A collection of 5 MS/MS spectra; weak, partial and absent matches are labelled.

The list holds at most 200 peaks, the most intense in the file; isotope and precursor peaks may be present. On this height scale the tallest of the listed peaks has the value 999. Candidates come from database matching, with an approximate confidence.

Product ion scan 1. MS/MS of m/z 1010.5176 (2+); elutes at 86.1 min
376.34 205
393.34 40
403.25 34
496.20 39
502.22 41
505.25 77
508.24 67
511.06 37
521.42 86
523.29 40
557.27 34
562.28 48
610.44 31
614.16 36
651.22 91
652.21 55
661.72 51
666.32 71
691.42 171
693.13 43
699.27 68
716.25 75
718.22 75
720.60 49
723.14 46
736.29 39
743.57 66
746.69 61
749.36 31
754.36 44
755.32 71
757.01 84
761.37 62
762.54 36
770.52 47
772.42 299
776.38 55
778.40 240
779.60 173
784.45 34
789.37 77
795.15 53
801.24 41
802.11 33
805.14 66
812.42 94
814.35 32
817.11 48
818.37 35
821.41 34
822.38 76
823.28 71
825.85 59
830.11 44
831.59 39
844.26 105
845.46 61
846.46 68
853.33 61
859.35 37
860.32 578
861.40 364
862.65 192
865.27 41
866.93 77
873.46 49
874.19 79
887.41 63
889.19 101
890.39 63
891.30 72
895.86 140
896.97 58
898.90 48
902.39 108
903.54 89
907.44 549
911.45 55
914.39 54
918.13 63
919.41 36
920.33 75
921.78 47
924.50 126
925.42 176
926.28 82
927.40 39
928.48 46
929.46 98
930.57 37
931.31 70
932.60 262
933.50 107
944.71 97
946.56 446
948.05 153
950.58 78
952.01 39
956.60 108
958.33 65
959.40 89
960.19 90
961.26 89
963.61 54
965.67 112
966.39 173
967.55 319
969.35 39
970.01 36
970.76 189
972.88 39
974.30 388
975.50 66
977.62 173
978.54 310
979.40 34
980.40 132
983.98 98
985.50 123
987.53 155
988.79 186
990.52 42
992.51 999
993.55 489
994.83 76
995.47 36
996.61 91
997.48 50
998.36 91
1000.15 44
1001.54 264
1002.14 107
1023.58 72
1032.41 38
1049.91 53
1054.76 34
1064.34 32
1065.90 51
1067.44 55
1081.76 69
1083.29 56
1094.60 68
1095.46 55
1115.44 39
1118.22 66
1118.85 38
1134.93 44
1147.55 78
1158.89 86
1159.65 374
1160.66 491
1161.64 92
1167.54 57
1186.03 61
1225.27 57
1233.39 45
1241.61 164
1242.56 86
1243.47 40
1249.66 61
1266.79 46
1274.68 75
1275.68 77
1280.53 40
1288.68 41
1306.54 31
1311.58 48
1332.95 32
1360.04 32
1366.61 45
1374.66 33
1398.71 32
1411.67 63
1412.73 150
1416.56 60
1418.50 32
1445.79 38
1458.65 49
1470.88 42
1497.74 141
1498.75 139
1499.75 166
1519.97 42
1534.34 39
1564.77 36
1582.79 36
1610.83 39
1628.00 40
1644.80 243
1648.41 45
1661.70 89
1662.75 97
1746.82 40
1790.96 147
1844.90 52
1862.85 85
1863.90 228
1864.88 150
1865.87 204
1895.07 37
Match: [TMT6plex]-YQSHDYAFSSVEK[TMT6plex] isolated at M+1 (prob. 99%)
PTMs: a TMT 6/10/11-plex tag on the N-terminus and a TMT 6/10/11-plex tag on K13
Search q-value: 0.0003
Source protein: Prenylcysteine oxidase 1 (Pcyox1, Q9CQF9)
Taxon: Mus musculus
Residues whose order the peaks leave open: Y1-Q2, S10-V11
Interpreted peaks: b5 at 860.32 | y8 at 1159.65 | b5 isotope at 861.40 | y5 at 778.40 | y1 at 376.34 | y6 at 925.42 | y4 at 691.42 | b8 at 1241.61 | b11-NH3 at 1497.74 | y7 at 996.61 | b2 at 521.42 | b8 isotope at 1242.56 | y6 isotope at 926.28 | y2 at 505.25 | y9 at 1274.68 | b6 at 1023.58 | b7 at 1094.60 | y10 at 1411.67 | b7 isotope at 1095.46 | y7 isotope at 997.48 | b9-NH3 at 1311.58

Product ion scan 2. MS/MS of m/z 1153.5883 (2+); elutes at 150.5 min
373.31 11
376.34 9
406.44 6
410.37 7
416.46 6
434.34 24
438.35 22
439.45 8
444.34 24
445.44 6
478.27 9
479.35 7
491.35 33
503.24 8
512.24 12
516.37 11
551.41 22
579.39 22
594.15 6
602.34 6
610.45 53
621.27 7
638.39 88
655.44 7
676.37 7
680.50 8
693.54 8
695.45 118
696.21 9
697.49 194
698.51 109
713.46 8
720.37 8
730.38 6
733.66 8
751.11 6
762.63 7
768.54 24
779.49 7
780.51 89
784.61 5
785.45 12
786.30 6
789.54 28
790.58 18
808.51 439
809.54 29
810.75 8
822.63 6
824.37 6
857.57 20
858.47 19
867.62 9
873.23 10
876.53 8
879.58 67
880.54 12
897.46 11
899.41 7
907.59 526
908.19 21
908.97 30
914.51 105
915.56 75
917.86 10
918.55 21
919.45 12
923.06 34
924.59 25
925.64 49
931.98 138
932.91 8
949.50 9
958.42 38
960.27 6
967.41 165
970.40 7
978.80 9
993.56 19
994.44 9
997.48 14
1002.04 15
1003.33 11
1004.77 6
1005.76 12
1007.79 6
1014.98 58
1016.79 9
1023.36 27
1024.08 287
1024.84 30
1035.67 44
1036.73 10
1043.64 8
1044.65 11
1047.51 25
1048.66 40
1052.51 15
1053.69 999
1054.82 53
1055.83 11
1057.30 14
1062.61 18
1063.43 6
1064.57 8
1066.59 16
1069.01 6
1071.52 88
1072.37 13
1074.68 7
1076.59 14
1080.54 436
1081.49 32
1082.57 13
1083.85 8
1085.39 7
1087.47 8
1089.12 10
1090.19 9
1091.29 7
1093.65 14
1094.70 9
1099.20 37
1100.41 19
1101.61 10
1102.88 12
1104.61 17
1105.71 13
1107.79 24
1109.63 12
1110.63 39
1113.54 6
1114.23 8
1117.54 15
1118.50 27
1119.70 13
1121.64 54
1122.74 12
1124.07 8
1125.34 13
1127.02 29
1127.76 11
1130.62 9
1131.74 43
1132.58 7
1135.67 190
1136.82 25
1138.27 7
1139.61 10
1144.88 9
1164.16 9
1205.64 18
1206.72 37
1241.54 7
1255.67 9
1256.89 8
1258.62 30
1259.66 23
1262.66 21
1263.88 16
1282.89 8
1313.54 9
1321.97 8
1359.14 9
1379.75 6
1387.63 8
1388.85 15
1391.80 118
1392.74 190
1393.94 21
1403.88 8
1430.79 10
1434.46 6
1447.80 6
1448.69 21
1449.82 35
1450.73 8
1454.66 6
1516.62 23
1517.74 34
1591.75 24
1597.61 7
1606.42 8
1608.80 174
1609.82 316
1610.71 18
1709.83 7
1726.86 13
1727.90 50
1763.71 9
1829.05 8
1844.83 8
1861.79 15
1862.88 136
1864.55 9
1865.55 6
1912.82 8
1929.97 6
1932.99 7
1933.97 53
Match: [TMT6plex]-FTTPIEETGGEGC[Carbamidomethyl]PGVALIQ isolated at M+1 (prob. 85%)
PTMs: a TMT 6/10/11-plex tag on the N-terminus and carbamidomethylation on C13
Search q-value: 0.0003
Source protein: Tumor necrosis factor receptor superfamily member 12A (Tnfrsf12a, Q9CR75)
Taxon: Mus musculus
Residues whose order the peaks leave open: F1-T3, P4-I5, T8-G10, P14-V16, A17-Q20
Interpreted peaks: y7 at 697.49 | b13 at 1608.80 | b11 at 1391.80 | y7 isotope at 698.51 | y9 at 914.51 | y9 isotope at 915.56 | y13 at 1258.62 | b5 at 789.54 | b7 at 1047.51 | y4 at 444.34 | y13 isotope at 1259.66 | y15 at 1516.62 | a3 at 551.41 | b3 at 579.39 | b12 at 1448.69 | b10 at 1262.66 | b6 at 918.55 | b5 isotope at 790.58 | b6 isotope at 919.45 | y4 isotope at 445.44

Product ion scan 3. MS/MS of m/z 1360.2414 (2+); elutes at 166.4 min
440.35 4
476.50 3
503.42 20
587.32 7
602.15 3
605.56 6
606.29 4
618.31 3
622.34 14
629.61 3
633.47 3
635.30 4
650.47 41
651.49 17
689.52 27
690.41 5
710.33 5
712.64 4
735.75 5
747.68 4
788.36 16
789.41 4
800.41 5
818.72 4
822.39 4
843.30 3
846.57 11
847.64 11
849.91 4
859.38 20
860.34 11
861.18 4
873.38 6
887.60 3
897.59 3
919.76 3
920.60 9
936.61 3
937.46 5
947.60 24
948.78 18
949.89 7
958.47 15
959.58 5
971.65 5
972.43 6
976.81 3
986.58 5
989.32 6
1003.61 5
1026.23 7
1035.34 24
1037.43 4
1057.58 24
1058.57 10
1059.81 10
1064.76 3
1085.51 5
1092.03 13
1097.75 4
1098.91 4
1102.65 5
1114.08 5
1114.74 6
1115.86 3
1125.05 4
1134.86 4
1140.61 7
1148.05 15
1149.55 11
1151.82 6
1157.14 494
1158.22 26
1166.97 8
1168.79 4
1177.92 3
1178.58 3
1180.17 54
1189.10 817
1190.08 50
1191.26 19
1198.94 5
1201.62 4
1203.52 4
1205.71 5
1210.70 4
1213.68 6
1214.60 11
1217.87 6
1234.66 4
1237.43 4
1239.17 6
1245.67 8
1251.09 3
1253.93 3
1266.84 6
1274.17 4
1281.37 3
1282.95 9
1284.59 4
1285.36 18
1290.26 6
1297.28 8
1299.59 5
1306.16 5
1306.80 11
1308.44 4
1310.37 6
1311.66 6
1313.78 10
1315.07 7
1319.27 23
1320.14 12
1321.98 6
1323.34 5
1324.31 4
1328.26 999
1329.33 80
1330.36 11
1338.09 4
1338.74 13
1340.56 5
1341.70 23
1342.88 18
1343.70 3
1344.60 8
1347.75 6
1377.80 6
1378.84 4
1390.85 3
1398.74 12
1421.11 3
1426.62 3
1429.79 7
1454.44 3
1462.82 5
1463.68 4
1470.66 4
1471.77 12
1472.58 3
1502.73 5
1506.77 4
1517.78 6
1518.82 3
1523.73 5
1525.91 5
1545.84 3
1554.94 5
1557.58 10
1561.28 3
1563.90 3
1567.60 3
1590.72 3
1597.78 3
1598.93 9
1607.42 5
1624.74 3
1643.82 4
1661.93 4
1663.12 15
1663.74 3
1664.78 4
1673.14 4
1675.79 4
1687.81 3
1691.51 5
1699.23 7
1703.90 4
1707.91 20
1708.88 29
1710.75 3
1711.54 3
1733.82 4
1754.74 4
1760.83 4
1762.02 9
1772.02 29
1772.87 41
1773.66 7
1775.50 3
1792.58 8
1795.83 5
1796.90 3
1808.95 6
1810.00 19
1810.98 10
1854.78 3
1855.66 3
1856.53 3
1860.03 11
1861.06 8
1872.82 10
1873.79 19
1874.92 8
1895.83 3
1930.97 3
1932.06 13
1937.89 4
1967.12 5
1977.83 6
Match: [TMT6plex]-LPPLPVTPGM[Oxidation]EGAGVVVAVGEGVGDR isolated at M+1 (prob. 85%)
PTMs: a TMT 6/10/11-plex tag on the N-terminus and oxidation on M10
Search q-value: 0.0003
Source protein: Synaptic vesicle membrane protein VAT-1 homolog (Vat1, Q62465)
Taxon: Mus musculus
Residues whose order the peaks leave open: P2-L4, P5-T7, P8-E11, G12-V15, A18-V19, G20-R26
Interpreted peaks: y25^2 at 1189.10 | b4 at 650.47 | y19 at 1772.02 | y7 at 689.52 | b7 at 947.60 | y22^2 at 1035.34 | y11 at 1057.58 | y15 at 1341.70 | y9 at 859.38 | b7 isotope at 948.78 | y15 isotope at 1342.88 | b4 isotope at 651.49 | y9 isotope at 860.34 | y11 isotope at 1058.57 | y7 isotope at 690.41

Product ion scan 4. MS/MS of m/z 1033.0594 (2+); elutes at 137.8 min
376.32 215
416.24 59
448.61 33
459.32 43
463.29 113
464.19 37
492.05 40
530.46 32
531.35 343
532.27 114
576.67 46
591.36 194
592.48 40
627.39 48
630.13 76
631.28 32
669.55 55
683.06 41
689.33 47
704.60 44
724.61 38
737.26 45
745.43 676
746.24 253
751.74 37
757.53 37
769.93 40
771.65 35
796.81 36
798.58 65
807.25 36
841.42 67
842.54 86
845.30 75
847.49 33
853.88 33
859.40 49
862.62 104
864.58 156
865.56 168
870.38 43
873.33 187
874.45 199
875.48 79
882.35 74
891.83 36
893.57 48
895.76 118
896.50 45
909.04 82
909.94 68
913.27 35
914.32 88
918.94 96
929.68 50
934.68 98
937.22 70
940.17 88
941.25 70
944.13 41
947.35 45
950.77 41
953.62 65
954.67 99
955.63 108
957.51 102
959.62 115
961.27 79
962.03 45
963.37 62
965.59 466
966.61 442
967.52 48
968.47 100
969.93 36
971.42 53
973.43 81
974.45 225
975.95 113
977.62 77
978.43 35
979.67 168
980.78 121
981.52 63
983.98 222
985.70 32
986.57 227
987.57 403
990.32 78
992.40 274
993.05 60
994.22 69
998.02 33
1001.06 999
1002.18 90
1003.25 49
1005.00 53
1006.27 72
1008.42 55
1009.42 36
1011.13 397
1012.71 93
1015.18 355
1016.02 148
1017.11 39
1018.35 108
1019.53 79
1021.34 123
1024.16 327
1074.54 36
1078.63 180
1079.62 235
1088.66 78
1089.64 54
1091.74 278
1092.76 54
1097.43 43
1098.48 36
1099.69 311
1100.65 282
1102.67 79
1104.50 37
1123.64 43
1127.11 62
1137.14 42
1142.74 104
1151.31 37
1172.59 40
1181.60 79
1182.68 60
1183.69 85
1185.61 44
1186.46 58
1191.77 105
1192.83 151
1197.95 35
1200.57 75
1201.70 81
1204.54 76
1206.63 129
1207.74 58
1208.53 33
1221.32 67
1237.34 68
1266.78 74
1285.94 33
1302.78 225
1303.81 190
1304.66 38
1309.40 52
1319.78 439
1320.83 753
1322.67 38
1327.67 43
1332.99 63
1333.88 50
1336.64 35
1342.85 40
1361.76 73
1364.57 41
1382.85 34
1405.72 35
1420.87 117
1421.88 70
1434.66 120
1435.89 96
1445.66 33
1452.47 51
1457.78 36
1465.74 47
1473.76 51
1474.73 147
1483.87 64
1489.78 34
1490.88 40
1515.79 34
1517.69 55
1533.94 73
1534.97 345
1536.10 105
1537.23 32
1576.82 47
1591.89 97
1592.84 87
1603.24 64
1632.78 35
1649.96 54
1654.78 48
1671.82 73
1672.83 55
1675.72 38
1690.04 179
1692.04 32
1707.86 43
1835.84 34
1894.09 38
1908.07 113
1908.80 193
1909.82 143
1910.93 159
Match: [TMT6plex]-GEDVDQLITC[Carbamidomethyl]IQSK[TMT6plex] isolated at M+1 (prob. 75%); else [TMT6plex]-GEDVDQ[Deamidated]LITC[Carbamidomethyl]IQSK[TMT6plex] (prob. 20%)
Source protein: Pyridoxal-dependent decarboxylase domain-containing protein 1 (Pdxdc1, Q99K01)
Taxon: Mus musculus
Interpreted peaks (first sequence): b5 at 745.43 | y6 at 965.59 | y9 at 1319.78 | b3 at 531.35 | b8 at 1099.69 | b5 isotope at 746.24 | b7 at 986.57 | y9-NH3 at 1302.78 | y1 at 376.32 | y3 at 591.36 | y9-NH3 isotope at 1303.81 | b6 at 873.33 | y7 at 1078.63 | y5 at 864.58 | b3 isotope at 532.27 | y2 at 463.29 | y8 at 1191.77 | b7-H2O at 968.47 | b9-NH3 at 1183.69 | y11 at 1533.94 | b13-NH3 at 1671.82 | b2 at 416.24 | b13-NH3 isotope at 1672.83 | b11 at 1473.76 | y4 at 704.60 | y3 isotope at 592.48 | y2 isotope at 464.19 | y5-NH3 at 847.49

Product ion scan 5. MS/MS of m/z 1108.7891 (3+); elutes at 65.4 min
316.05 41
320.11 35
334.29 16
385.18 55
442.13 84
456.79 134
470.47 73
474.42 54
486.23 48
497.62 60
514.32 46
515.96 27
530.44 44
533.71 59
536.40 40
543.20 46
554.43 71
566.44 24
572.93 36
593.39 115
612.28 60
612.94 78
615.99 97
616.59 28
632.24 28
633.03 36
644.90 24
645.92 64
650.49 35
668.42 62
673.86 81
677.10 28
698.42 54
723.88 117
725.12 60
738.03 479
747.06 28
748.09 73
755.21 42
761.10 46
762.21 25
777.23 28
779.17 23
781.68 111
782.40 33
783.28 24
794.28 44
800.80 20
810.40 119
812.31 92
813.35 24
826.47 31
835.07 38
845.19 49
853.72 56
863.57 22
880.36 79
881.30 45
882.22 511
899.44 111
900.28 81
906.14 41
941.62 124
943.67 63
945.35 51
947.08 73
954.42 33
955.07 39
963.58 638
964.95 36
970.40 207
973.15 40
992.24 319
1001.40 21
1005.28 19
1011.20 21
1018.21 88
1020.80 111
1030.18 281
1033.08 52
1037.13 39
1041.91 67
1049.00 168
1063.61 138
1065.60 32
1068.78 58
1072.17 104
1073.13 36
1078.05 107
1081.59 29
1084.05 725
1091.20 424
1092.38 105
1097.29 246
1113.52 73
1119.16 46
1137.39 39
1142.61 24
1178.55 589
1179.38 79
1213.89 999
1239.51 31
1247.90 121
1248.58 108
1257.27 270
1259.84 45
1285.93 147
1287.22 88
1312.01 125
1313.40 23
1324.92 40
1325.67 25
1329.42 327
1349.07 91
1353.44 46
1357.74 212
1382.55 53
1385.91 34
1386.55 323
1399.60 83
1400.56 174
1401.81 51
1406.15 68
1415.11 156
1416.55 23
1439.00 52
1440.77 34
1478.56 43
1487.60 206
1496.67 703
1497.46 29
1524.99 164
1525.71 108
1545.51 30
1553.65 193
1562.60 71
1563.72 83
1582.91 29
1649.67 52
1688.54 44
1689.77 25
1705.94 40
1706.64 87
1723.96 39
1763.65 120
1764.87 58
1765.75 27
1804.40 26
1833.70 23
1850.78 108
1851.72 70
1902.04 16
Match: [TMT6plex]-GGSGGSHGGGSGFGGESGGSYGGGEEASGSGGGYGGGSG (prob. 99%)
PTMs: a TMT 6/10/11-plex tag on the N-terminus
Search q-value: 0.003
Source protein: Keratin, type I cytoskeletal 9 (KRT9, P35527)
Taxon: Homo sapiens
Specificity: one end was not made by the enzyme
Residues whose order the peaks leave open: G1-S6, H7-G8, G10-E16, G33-Y34, G36-G39
Interpreted peaks: b27^2 at 1213.89 | b21^2 at 963.58 | b20^2 at 882.22 | b16^2 at 738.03 | b30^2 at 1329.42 | b32^2 at 1386.55 | b22^2 at 992.24 | b28^2 at 1257.27 | b31^2 at 1357.74 | y13 at 970.40 | b24^2 at 1049.00 | b35^2 at 1524.99 | b29^2 at 1285.93 | y22 at 1763.65 | y8-H2O at 593.39 | y12 at 899.44 | b17^2 at 781.68 | b23^2 at 1020.80 | y23 at 1850.78 | y11 at 812.31 | y21 at 1706.64 | b9^2 at 442.13 | y19 isotope at 1563.72 | y18 at 1399.60 | y12 isotope at 900.28 | b25^2 at 1113.52 | y19 at 1562.60 | y23 isotope at 1851.72 | y9 at 668.42 | y20 at 1649.67 | y11-H2O at 794.28 | y10 at 755.21 | b8 at 826.47 | b6 at 632.24 | y11 isotope at 813.35 | y5 at 334.29

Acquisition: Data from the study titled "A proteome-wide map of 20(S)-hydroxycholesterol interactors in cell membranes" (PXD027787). Sample: Mus musculus. A biotinylated, photoreactive chemoproteomics probe mimicking the osteogenic oxysterol 20(S)-hydroxycholesterol was used to map its protein interactors in membranes of living mouse fibroblasts. Probe pulldowns with competition by 20(S)-hydroxycholesterol and related sterols were quantified by TMT multiplexing or label-free analysis. Sample details: strain: NIH3T3; material: cell lysate; extract: biotinylated 20(S)-hydroxycholesterol probe pulldown; method: TMT6plex labelling, real-time search. For digestion, trypsin was used. Fragment ions were generated by CID. Fragments were measured at unit resolution, so match them within 0.5 m/z.